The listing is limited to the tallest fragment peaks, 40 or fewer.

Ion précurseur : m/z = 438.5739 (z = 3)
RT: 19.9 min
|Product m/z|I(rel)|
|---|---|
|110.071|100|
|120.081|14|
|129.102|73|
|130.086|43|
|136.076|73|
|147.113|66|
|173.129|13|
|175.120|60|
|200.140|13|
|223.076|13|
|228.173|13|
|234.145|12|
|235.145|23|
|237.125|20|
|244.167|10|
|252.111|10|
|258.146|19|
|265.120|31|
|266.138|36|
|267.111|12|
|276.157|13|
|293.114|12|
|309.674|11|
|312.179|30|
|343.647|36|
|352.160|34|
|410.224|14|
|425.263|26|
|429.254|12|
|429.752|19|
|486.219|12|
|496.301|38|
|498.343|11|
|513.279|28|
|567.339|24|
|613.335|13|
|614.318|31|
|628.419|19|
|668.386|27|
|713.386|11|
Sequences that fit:
#1 TPGHGPVTAALHR (0.99)
Formula: C57H92N20O16 | Source protein: SD06626p (Chro, Q8T9D1) | Measured neutral mass: 1312.700 Da
Peak identities: 110.071 is imm H | 175.120 is y1 | 252.111 is int. GHG | 312.179 is y2 | 425.263 is y3 | 496.301 is y4 | 567.339 is y5 | 668.386 is y6

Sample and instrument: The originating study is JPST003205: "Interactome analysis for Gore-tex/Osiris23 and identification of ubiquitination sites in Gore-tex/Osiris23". Sampled organism(s): Drosophila melanogaster. Sample conditions: strain: Schneider 2 (S2) cells; material: cultured cells; medium: Sf-900II serum-free medium. Proteolytic enzyme: trypsin.